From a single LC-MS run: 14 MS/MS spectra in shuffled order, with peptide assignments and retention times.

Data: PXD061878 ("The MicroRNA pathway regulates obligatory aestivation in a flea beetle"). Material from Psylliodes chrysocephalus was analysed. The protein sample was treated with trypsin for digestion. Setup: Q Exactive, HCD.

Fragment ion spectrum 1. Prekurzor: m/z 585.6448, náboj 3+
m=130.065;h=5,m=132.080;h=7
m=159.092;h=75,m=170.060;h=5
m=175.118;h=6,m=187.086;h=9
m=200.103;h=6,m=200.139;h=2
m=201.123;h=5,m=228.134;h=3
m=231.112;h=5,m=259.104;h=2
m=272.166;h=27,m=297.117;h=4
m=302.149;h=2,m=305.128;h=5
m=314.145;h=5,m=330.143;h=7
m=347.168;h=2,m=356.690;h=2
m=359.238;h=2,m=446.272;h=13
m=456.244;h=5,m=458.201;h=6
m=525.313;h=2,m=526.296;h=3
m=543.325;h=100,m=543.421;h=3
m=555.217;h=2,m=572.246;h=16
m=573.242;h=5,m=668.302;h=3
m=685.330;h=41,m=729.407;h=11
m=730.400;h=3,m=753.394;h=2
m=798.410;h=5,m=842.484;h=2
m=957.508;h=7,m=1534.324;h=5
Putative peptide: [-17.0265]-QFAQNLIDIWPSLAR
ID confidence: 0.99
What each peak is:
m=130.065;h=5 ?,m=132.080;h=7 ?
m=159.092;h=75 imm. W,m=170.060;h=5 ?
m=175.118;h=6 y1,m=187.086;h=9 ?
m=200.103;h=6 internal-AQ,m=200.139;h=2 internal-NL-CO
m=201.123;h=5 internal-SL,m=228.134;h=3 internal-NL
m=231.112;h=5 a2,m=259.104;h=2 b2
m=272.166;h=27 y5++,m=297.117;h=4 ?
m=302.149;h=2 a3,m=305.128;h=5 ?
m=314.145;h=5 internal-AQN,m=330.143;h=7 b3
m=347.168;h=2 internal-FAQ,m=356.690;h=2 y6-NH3++
m=359.238;h=2 y3,m=446.272;h=13 y4
m=456.244;h=5 internal-NLID,m=458.201;h=6 b4
m=525.313;h=2 y5-H2O,m=526.296;h=3 y5-NH3
m=543.325;h=100 y5,m=543.421;h=3 ?
m=555.217;h=2 b5-NH3,m=572.246;h=16 b5
m=573.242;h=5 ?,m=668.302;h=3 b6-NH3
m=685.330;h=41 b6,m=729.407;h=11 y6
m=730.400;h=3 ?,m=753.394;h=2 ?
m=798.410;h=5 b7,m=842.484;h=2 y7
m=957.508;h=7 y8,m=1534.324;h=5 ?
RT: 94.1 min

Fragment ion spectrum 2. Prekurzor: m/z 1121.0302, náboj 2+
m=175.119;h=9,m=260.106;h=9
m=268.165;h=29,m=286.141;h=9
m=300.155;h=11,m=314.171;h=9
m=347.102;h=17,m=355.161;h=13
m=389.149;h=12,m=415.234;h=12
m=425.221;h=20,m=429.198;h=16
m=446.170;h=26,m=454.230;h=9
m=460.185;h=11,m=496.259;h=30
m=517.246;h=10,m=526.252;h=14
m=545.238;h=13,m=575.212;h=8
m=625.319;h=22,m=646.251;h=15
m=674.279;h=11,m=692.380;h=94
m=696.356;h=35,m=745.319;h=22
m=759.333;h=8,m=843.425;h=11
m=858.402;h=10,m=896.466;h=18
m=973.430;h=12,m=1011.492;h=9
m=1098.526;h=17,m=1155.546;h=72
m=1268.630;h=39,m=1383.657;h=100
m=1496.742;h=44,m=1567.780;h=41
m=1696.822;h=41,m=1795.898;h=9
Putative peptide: VGEC[+57.0215]VEAIDLGSDTFC[+57.0215]SLIR
ID confidence: 0.99
What each peak is:
m=175.119;h=9 y1,m=260.106;h=9 internal-C[+57.0215]V
m=268.165;h=29 ?,m=286.141;h=9 b3
m=300.155;h=11 internal-VEA,m=314.171;h=9 internal-EAI
m=347.102;h=17 internal-GEC[+57.0215],m=355.161;h=13 ?
m=389.149;h=12 internal-EC[+57.0215]V,m=415.234;h=12 ?
m=425.221;h=20 ?,m=429.198;h=16 internal-EAID
m=446.170;h=26 b4,m=454.230;h=9 ?
m=460.185;h=11 internal-C[+57.0215]VEA,m=496.259;h=30 ?
m=517.246;h=10 a5,m=526.252;h=14 ?
m=545.238;h=13 b5,m=575.212;h=8 ?
m=625.319;h=22 ?,m=646.251;h=15 ?
m=674.279;h=11 b6,m=692.380;h=94 ?
m=696.356;h=35 ?,m=745.319;h=22 b7
m=759.333;h=8 ?,m=843.425;h=11 ?
m=858.402;h=10 b8,m=896.466;h=18 y7
m=973.430;h=12 b9,m=1011.492;h=9 y8
m=1098.526;h=17 y9,m=1155.546;h=72 y10
m=1268.630;h=39 y11,m=1383.657;h=100 y12
m=1496.742;h=44 y13,m=1567.780;h=41 y14
m=1696.822;h=41 y15,m=1795.898;h=9 y16
RT: 76.8 min

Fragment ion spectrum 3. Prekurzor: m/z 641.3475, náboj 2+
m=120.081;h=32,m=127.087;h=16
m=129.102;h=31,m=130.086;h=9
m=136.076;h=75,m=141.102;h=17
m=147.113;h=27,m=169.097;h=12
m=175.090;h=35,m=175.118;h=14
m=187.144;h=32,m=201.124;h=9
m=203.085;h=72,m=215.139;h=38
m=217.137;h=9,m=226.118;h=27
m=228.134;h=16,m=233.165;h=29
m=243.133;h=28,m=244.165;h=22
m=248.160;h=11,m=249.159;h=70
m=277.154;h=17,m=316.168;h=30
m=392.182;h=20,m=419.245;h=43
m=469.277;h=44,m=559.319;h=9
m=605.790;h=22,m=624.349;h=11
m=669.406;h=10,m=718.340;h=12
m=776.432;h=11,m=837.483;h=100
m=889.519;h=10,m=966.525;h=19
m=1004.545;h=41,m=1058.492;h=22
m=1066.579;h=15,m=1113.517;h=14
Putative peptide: AMIEPASLPQPK
ID confidence: 0.99
What each peak is:
m=120.081;h=32 ?,m=127.087;h=16 ?
m=129.102;h=31 y1-H2O,m=130.086;h=9 y1-NH3
m=136.076;h=75 ?,m=141.102;h=17 ?
m=147.113;h=27 y1,m=169.097;h=12 ?
m=175.090;h=35 a2,m=175.118;h=14 ?
m=187.144;h=32 ?,m=201.124;h=9 ?
m=203.085;h=72 b2,m=215.139;h=38 ?
m=217.137;h=9 ?,m=226.118;h=27 ?
m=228.134;h=16 ?,m=233.165;h=29 ?
m=243.133;h=28 ?,m=244.165;h=22 y2
m=248.160;h=11 ?,m=249.159;h=70 ?
m=277.154;h=17 ?,m=316.168;h=30 b3
m=392.182;h=20 ?,m=419.245;h=43 y8++
m=469.277;h=44 y4,m=559.319;h=9 ?
m=605.790;h=22 ?,m=624.349;h=11 ?
m=669.406;h=10 ?,m=718.340;h=12 ?
m=776.432;h=11 ?,m=837.483;h=100 y8
m=889.519;h=10 ?,m=966.525;h=19 y9
m=1004.545;h=41 ?,m=1058.492;h=22 ?
m=1066.579;h=15 ?,m=1113.517;h=14 ?
RT: 36.8 min

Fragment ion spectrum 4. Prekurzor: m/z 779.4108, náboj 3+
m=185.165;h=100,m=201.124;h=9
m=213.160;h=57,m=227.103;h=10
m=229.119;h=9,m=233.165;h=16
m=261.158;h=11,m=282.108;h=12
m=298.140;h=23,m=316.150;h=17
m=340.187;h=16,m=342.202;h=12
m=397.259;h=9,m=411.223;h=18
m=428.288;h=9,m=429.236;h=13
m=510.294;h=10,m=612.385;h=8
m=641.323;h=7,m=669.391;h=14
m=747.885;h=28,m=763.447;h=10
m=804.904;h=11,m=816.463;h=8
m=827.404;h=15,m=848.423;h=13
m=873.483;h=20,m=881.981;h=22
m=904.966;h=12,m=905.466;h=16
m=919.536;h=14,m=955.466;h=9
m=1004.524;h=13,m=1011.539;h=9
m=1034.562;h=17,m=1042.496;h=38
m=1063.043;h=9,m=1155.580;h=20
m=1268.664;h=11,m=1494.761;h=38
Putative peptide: IVESVLSNPELLSQWEDHIK
ID confidence: 0.99
What each peak is:
m=185.165;h=100 a2,m=201.124;h=9 internal-LS
m=213.160;h=57 b2,m=227.103;h=10 internal-PE
m=229.119;h=9 internal-VE,m=233.165;h=16 ?
m=261.158;h=11 ?,m=282.108;h=12 ?
m=298.140;h=23 internal-VES-H2O,m=316.150;h=17 internal-VES
m=340.187;h=16 internal-PEL,m=342.202;h=12 b3
m=397.259;h=9 y3,m=411.223;h=18 b4-H2O
m=428.288;h=9 ?,m=429.236;h=13 b4
m=510.294;h=10 b5-H2O,m=612.385;h=8 ?
m=641.323;h=7 y5,m=669.391;h=14 ?
m=747.885;h=28 y12++,m=763.447;h=10 ?
m=804.904;h=11 y13++,m=816.463;h=8 ?
m=827.404;h=15 y6,m=848.423;h=13 y14++
m=873.483;h=20 ?,m=881.981;h=22 ?
m=904.966;h=12 y15++,m=905.466;h=16 y15++ 13C
m=919.536;h=14 ?,m=955.466;h=9 y7
m=1004.524;h=13 ?,m=1011.539;h=9 ?
m=1034.562;h=17 ?,m=1042.496;h=38 y8
m=1063.043;h=9 ?,m=1155.580;h=20 y9
m=1268.664;h=11 y10,m=1494.761;h=38 y12
RT: 67.5 min

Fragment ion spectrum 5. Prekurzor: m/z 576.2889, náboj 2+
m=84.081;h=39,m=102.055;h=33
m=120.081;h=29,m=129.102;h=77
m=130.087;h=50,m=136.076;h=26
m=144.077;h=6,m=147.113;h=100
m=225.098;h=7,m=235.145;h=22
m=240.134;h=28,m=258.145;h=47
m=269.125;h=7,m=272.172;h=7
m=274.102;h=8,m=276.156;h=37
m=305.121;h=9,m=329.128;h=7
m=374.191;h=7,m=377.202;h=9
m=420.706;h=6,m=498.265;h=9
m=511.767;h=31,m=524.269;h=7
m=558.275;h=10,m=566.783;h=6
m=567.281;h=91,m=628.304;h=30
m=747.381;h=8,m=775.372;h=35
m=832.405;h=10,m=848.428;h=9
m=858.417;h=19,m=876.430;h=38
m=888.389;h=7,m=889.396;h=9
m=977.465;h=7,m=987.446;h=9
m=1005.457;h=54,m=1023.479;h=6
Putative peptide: ERVENFTEK
ID confidence: 0.99
What each peak is:
m=84.081;h=39 imm. K-NH3,m=102.055;h=33 a1
m=120.081;h=29 imm. F,m=129.102;h=77 y1-H2O
m=130.087;h=50 y1-NH3,m=136.076;h=26 ?
m=144.077;h=6 ?,m=147.113;h=100 y1
m=225.098;h=7 ?,m=235.145;h=22 ?
m=240.134;h=28 ?,m=258.145;h=47 y2-H2O
m=269.125;h=7 b2-NH3,m=272.172;h=7 ?
m=274.102;h=8 ?,m=276.156;h=37 y2
m=305.121;h=9 ?,m=329.128;h=7 ?
m=374.191;h=7 ?,m=377.202;h=9 y3
m=420.706;h=6 ?,m=498.265;h=9 ?
m=511.767;h=31 y8++,m=524.269;h=7 y4
m=558.275;h=10 ?,m=566.783;h=6 ?
m=567.281;h=91 precursor-H2O++,m=628.304;h=30 b5
m=747.381;h=8 a6,m=775.372;h=35 b6
m=832.405;h=10 ?,m=848.428;h=9 ?
m=858.417;h=19 b7-H2O,m=876.430;h=38 ?
m=888.389;h=7 ?,m=889.396;h=9 ?
m=977.465;h=7 a8,m=987.446;h=9 b8-H2O
m=1005.457;h=54 b8,m=1023.479;h=6 ?
RT: 15.8 min

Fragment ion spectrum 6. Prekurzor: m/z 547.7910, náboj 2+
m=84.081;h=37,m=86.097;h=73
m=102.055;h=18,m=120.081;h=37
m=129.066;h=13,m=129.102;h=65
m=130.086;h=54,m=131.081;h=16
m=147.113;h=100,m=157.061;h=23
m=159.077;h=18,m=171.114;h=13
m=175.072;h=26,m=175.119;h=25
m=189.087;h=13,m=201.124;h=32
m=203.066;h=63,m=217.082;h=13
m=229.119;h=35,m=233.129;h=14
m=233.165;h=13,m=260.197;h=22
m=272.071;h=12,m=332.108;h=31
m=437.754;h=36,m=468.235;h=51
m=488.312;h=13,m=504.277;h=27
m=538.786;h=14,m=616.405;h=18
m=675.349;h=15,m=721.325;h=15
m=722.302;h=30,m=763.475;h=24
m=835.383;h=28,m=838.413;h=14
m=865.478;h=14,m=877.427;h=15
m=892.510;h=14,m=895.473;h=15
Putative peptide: SDEFKDIIK
ID confidence: 0.99
What each peak is:
m=84.081;h=37 imm. K-NH3,m=86.097;h=73 imm. L/I
m=102.055;h=18 imm. E,m=120.081;h=37 imm. F
m=129.066;h=13 ?,m=129.102;h=65 y1-H2O
m=130.086;h=54 y1-NH3,m=131.081;h=16 ?
m=147.113;h=100 y1,m=157.061;h=23 ?
m=159.077;h=18 ?,m=171.114;h=13 ?
m=175.072;h=26 a2,m=175.119;h=25 ?
m=189.087;h=13 ?,m=201.124;h=32 internal-DI-CO
m=203.066;h=63 b2,m=217.082;h=13 ?
m=229.119;h=35 internal-DI,m=233.129;h=14 ?
m=233.165;h=13 ?,m=260.197;h=22 y2
m=272.071;h=12 ?,m=332.108;h=31 b3
m=437.754;h=36 y7-H2O++,m=468.235;h=51 ?
m=488.312;h=13 y4,m=504.277;h=27 y8++
m=538.786;h=14 precursor-H2O++,m=616.405;h=18 y5
m=675.349;h=15 ?,m=721.325;h=15 ?
m=722.302;h=30 b6,m=763.475;h=24 y6
m=835.383;h=28 b7,m=838.413;h=14 ?
m=865.478;h=14 ?,m=877.427;h=15 ?
m=892.510;h=14 y7,m=895.473;h=15 ?
RT: 27.3 min

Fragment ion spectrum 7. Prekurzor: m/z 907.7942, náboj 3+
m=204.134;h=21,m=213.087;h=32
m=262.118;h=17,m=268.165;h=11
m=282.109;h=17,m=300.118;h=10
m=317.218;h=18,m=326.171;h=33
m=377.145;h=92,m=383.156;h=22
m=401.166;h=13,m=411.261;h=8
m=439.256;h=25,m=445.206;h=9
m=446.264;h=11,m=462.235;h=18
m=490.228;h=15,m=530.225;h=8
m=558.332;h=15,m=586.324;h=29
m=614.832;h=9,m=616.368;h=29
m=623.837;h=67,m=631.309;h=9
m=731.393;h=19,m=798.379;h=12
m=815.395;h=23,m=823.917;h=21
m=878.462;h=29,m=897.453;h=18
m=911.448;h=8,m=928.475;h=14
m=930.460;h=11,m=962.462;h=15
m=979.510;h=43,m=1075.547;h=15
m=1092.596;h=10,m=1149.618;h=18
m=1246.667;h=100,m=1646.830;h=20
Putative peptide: FNDIPDLLFPDSTPGLTFDGLELGK
ID confidence: 0.99
What each peak is:
m=204.134;h=21 y2,m=213.087;h=32 internal-PD
m=262.118;h=17 b2,m=268.165;h=11 internal-PGL
m=282.109;h=17 internal-PDS-H2O,m=300.118;h=10 internal-PDS
m=317.218;h=18 y3,m=326.171;h=33 internal-DIP
m=377.145;h=92 b3,m=383.156;h=22 ?
m=401.166;h=13 internal-PDST,m=411.261;h=8 ?
m=439.256;h=25 internal-IPDL,m=445.206;h=9 ?
m=446.264;h=11 y4,m=462.235;h=18 a4
m=490.228;h=15 b4,m=530.225;h=8 ?
m=558.332;h=15 ?,m=586.324;h=29 internal-PDLLF
m=614.832;h=9 y12-H2O++,m=616.368;h=29 y6
m=623.837;h=67 y12++,m=631.309;h=9 internal-PGLTFD
m=731.393;h=19 y7,m=798.379;h=12 ?
m=815.395;h=23 b7,m=823.917;h=21 y16++
m=878.462;h=29 y8,m=897.453;h=18 y17++
m=911.448;h=8 b8-NH3,m=928.475;h=14 b8
m=930.460;h=11 ?,m=962.462;h=15 ?
m=979.510;h=43 y9,m=1075.547;h=15 b9
m=1092.596;h=10 y10,m=1149.618;h=18 y11
m=1246.667;h=100 y12,m=1646.830;h=20 y16
RT: 91.1 min

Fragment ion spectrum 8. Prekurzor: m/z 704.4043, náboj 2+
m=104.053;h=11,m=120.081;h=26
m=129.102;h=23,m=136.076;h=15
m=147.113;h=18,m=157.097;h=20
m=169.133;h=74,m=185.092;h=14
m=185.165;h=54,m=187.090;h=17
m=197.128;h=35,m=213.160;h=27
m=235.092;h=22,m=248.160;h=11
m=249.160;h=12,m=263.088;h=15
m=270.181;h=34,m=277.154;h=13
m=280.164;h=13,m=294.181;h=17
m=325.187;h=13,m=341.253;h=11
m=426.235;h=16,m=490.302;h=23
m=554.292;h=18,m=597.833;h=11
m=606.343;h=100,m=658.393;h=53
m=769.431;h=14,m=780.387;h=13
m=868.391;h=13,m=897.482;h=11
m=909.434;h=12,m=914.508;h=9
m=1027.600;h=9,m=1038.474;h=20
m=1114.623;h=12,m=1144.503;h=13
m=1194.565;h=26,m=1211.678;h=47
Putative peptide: PVPSLQQPAPVFK
ID confidence: 0.99
What each peak is:
m=104.053;h=11 ?,m=120.081;h=26 imm. F
m=129.102;h=23 y1-H2O,m=136.076;h=15 ?
m=147.113;h=18 y1,m=157.097;h=20 internal-PS-CO
m=169.133;h=74 a2,m=185.092;h=14 internal-PS
m=185.165;h=54 ?,m=187.090;h=17 ?
m=197.128;h=35 b2,m=213.160;h=27 ?
m=235.092;h=22 ?,m=248.160;h=11 ?
m=249.160;h=12 ?,m=263.088;h=15 ?
m=270.181;h=34 ?,m=277.154;h=13 y2-NH3
m=280.164;h=13 ?,m=294.181;h=17 b3
m=325.187;h=13 ?,m=341.253;h=11 ?
m=426.235;h=16 internal-PSLQ,m=490.302;h=23 y4
m=554.292;h=18 internal-PSLQQ,m=597.833;h=11 y11-NH3++
m=606.343;h=100 y11++,m=658.393;h=53 y6
m=769.431;h=14 y7-NH3,m=780.387;h=13 ?
m=868.391;h=13 ?,m=897.482;h=11 y8-NH3
m=909.434;h=12 ?,m=914.508;h=9 y8
m=1027.600;h=9 y9,m=1038.474;h=20 ?
m=1114.623;h=12 b11,m=1144.503;h=13 ?
m=1194.565;h=26 ?,m=1211.678;h=47 y11
RT: 43.9 min

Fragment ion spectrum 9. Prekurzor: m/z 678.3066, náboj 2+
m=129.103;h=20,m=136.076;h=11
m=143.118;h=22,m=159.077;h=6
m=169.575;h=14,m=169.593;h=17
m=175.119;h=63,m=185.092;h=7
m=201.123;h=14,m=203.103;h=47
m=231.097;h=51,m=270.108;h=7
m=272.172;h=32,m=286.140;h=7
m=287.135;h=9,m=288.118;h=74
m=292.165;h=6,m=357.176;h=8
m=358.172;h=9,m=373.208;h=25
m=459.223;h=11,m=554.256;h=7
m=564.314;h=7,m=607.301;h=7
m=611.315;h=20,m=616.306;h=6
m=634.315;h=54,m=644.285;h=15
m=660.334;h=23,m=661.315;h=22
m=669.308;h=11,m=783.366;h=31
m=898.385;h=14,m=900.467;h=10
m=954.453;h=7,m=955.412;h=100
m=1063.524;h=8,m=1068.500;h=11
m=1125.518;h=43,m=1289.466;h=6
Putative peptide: TEGIGDGDSYSVR
ID confidence: 0.99
What each peak is:
m=129.103;h=20 ?,m=136.076;h=11 imm. Y
m=143.118;h=22 ?,m=159.077;h=6 ?
m=169.575;h=14 ?,m=169.593;h=17 ?
m=175.119;h=63 y1,m=185.092;h=7 ?
m=201.123;h=14 ?,m=203.103;h=47 a2
m=231.097;h=51 b2,m=270.108;h=7 b3-H2O
m=272.172;h=32 ?,m=286.140;h=7 internal-IGD
m=287.135;h=9 ?,m=288.118;h=74 b3
m=292.165;h=6 ?,m=357.176;h=8 internal-EGIG
m=358.172;h=9 ?,m=373.208;h=25 ?
m=459.223;h=11 ?,m=554.256;h=7 y11-H2O++
m=564.314;h=7 ?,m=607.301;h=7 ?
m=611.315;h=20 y5,m=616.306;h=6 ?
m=634.315;h=54 ?,m=644.285;h=15 ?
m=660.334;h=23 ?,m=661.315;h=22 ?
m=669.308;h=11 precursor-H2O++,m=783.366;h=31 y7
m=898.385;h=14 y8,m=900.467;h=10 ?
m=954.453;h=7 ?,m=955.412;h=100 y9
m=1063.524;h=8 ?,m=1068.500;h=11 y10
m=1125.518;h=43 y11,m=1289.466;h=6 ?
RT: 24.0 min

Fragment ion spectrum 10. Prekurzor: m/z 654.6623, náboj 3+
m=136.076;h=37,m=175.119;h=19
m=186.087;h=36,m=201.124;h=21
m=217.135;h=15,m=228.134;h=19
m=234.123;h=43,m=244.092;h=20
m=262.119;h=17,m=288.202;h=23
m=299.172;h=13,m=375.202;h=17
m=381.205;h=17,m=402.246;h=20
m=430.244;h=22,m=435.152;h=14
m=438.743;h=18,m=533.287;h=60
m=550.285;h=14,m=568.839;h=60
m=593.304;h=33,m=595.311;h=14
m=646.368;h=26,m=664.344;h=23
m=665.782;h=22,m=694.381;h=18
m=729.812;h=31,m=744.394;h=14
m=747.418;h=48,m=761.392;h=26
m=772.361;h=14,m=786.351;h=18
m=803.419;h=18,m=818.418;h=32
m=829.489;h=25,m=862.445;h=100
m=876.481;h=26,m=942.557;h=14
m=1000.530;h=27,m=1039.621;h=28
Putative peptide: ANLNSIMDQIDTLMNLR
ID confidence: 0.99
What each peak is:
m=136.076;h=37 ?,m=175.119;h=19 y1
m=186.087;h=36 b2,m=201.124;h=21 ?
m=217.135;h=15 ?,m=228.134;h=19 ?
m=234.123;h=43 ?,m=244.092;h=20 ?
m=262.119;h=17 ?,m=288.202;h=23 y2
m=299.172;h=13 b3,m=375.202;h=17 ?
m=381.205;h=17 ?,m=402.246;h=20 y3
m=430.244;h=22 ?,m=435.152;h=14 ?
m=438.743;h=18 ?,m=533.287;h=60 y4
m=550.285;h=14 ?,m=568.839;h=60 ?
m=593.304;h=33 ?,m=595.311;h=14 ?
m=646.368;h=26 y5,m=664.344;h=23 ?
m=665.782;h=22 ?,m=694.381;h=18 ?
m=729.812;h=31 ?,m=744.394;h=14 ?
m=747.418;h=48 y6,m=761.392;h=26 ?
m=772.361;h=14 ?,m=786.351;h=18 ?
m=803.419;h=18 ?,m=818.418;h=32 ?
m=829.489;h=25 ?,m=862.445;h=100 y7
m=876.481;h=26 ?,m=942.557;h=14 ?
m=1000.530;h=27 ?,m=1039.621;h=28 ?
RT: 86.1 min

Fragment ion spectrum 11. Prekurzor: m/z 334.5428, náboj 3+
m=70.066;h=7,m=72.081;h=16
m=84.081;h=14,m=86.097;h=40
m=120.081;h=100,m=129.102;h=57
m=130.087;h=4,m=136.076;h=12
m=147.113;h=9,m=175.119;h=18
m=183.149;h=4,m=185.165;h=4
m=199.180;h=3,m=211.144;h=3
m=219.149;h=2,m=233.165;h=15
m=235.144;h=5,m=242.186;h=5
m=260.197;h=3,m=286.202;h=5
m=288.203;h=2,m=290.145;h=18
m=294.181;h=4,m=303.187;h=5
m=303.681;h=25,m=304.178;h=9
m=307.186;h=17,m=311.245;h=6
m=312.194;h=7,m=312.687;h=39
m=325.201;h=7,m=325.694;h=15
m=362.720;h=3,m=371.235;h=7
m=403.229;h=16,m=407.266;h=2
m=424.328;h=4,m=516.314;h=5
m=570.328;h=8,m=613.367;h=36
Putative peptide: FLKPLIDR
ID confidence: 0.99
What each peak is:
m=70.066;h=7 imm. P,m=72.081;h=16 ?
m=84.081;h=14 imm. K-NH3,m=86.097;h=40 imm. L/I
m=120.081;h=100 imm. F,m=129.102;h=57 ?
m=130.087;h=4 ?,m=136.076;h=12 ?
m=147.113;h=9 ?,m=175.119;h=18 y1
m=183.149;h=4 internal-PL-CO,m=185.165;h=4 ?
m=199.180;h=3 ?,m=211.144;h=3 internal-PL
m=219.149;h=2 ?,m=233.165;h=15 a2
m=235.144;h=5 b4-NH3++,m=242.186;h=5 internal-LK
m=260.197;h=3 ?,m=286.202;h=5 ?
m=288.203;h=2 ?,m=290.145;h=18 y2
m=294.181;h=4 ?,m=303.187;h=5 ?
m=303.681;h=25 ?,m=304.178;h=9 ?
m=307.186;h=17 y5++,m=311.245;h=6 ?
m=312.194;h=7 ?,m=312.687;h=39 ?
m=325.201;h=7 ?,m=325.694;h=15 ?
m=362.720;h=3 y6-NH3++,m=371.235;h=7 y6++
m=403.229;h=16 y3,m=407.266;h=2 ?
m=424.328;h=4 ?,m=516.314;h=5 y4
m=570.328;h=8 ?,m=613.367;h=36 y5
RT: 28.6 min

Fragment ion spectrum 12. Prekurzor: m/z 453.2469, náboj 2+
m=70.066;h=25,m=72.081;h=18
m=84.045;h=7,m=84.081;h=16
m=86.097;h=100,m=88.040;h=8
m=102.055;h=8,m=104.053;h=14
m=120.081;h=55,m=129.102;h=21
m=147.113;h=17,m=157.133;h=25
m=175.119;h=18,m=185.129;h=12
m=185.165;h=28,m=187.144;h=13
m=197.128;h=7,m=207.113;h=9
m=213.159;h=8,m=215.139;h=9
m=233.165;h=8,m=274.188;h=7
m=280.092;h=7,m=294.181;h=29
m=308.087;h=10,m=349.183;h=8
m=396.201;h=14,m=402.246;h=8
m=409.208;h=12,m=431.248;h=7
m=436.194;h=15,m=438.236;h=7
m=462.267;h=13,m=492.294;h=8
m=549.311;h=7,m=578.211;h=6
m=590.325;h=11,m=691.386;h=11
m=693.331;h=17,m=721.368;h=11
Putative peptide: ALMQLSSR
ID confidence: 0.99
What each peak is:
m=70.066;h=25 ?,m=72.081;h=18 ?
m=84.045;h=7 imm. Q-NH3,m=84.081;h=16 ?
m=86.097;h=100 imm. L/I,m=88.040;h=8 ?
m=102.055;h=8 ?,m=104.053;h=14 imm. M
m=120.081;h=55 ?,m=129.102;h=21 ?
m=147.113;h=17 ?,m=157.133;h=25 a2
m=175.119;h=18 y1,m=185.129;h=12 b2
m=185.165;h=28 ?,m=187.144;h=13 ?
m=197.128;h=7 ?,m=207.113;h=9 ?
m=213.159;h=8 ?,m=215.139;h=9 ?
m=233.165;h=8 ?,m=274.188;h=7 ?
m=280.092;h=7 ?,m=294.181;h=29 ?
m=308.087;h=10 ?,m=349.183;h=8 y3
m=396.201;h=14 ?,m=402.246;h=8 ?
m=409.208;h=12 ?,m=431.248;h=7 ?
m=436.194;h=15 ?,m=438.236;h=7 ?
m=462.267;h=13 y4,m=492.294;h=8 ?
m=549.311;h=7 ?,m=578.211;h=6 ?
m=590.325;h=11 y5,m=691.386;h=11 ?
m=693.331;h=17 ?,m=721.368;h=11 y6
RT: 24.8 min

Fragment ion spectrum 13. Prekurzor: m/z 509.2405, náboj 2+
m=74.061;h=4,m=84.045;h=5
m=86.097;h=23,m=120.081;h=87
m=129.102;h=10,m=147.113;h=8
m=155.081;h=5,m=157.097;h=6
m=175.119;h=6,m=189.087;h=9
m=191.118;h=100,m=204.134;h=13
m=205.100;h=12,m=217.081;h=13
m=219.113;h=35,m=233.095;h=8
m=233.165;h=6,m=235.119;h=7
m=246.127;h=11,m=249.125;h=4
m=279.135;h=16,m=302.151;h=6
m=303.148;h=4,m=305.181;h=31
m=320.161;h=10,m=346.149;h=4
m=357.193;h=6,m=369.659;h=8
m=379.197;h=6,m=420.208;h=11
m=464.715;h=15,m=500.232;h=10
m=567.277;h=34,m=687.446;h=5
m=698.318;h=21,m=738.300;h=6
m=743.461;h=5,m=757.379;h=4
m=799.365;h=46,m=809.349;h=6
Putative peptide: AFTMFDTGK
ID confidence: 0.99
What each peak is:
m=74.061;h=4 imm. T,m=84.045;h=5 ?
m=86.097;h=23 ?,m=120.081;h=87 imm. F
m=129.102;h=10 y1-H2O,m=147.113;h=8 y1
m=155.081;h=5 ?,m=157.097;h=6 ?
m=175.119;h=6 ?,m=189.087;h=9 internal-DT-CO
m=191.118;h=100 a2,m=204.134;h=13 y2
m=205.100;h=12 internal-TM-CO,m=217.081;h=13 internal-DT
m=219.113;h=35 b2,m=233.095;h=8 internal-TM
m=233.165;h=6 ?,m=235.119;h=7 ?
m=246.127;h=11 ?,m=249.125;h=4 internal-FT
m=279.135;h=16 ?,m=302.151;h=6 b3-H2O
m=303.148;h=4 ?,m=305.181;h=31 y3
m=320.161;h=10 b3,m=346.149;h=4 ?
m=357.193;h=6 ?,m=369.659;h=8 ?
m=379.197;h=6 ?,m=420.208;h=11 y4
m=464.715;h=15 y8-H2O++,m=500.232;h=10 precursor-H2O++
m=567.277;h=34 y5,m=687.446;h=5 ?
m=698.318;h=21 y6,m=738.300;h=6 ?
m=743.461;h=5 ?,m=757.379;h=4 ?
m=799.365;h=46 y7,m=809.349;h=6 ?
RT: 38.0 min

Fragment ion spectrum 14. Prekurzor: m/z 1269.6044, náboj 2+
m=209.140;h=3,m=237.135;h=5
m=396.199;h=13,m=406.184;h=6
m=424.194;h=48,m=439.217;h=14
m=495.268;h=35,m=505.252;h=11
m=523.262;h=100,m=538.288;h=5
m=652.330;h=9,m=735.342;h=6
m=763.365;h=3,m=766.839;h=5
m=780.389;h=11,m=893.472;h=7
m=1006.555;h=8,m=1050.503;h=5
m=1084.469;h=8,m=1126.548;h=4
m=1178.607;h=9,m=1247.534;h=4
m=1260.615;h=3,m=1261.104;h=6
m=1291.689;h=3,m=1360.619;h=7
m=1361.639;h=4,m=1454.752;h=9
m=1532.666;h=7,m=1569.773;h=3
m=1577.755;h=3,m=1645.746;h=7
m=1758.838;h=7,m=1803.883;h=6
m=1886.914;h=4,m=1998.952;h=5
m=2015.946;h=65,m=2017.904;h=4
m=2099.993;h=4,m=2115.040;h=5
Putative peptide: SAGAHVPDSFDYLGDIIQNVYEK
ID confidence: 0.90
What each peak is:
m=209.140;h=3 internal-HV-CO,m=237.135;h=5 internal-HV
m=396.199;h=13 a5,m=406.184;h=6 b5-H2O
m=424.194;h=48 b5,m=439.217;h=14 y3
m=495.268;h=35 a6,m=505.252;h=11 b6-H2O
m=523.262;h=100 b6,m=538.288;h=5 y4
m=652.330;h=9 y5,m=735.342;h=6 b8
m=763.365;h=3 y6-NH3,m=766.839;h=5 b15++
m=780.389;h=11 y6,m=893.472;h=7 y7
m=1006.555;h=8 y8,m=1050.503;h=5 b20++
m=1084.469;h=8 b11,m=1126.548;h=4 y19++
m=1178.607;h=9 y10,m=1247.534;h=4 b12
m=1260.615;h=3 precursor-H2O++,m=1261.104;h=6 precursor-NH3++
m=1291.689;h=3 y11,m=1360.619;h=7 b13
m=1361.639;h=4 ?,m=1454.752;h=9 y12
m=1532.666;h=7 b15,m=1569.773;h=3 y13
m=1577.755;h=3 ?,m=1645.746;h=7 b16
m=1758.838;h=7 b17,m=1803.883;h=6 y15
m=1886.914;h=4 ?,m=1998.952;h=5 ?
m=2015.946;h=65 y17,m=2017.904;h=4 ?
m=2099.993;h=4 b20,m=2115.040;h=5 y18
RT: 75.8 min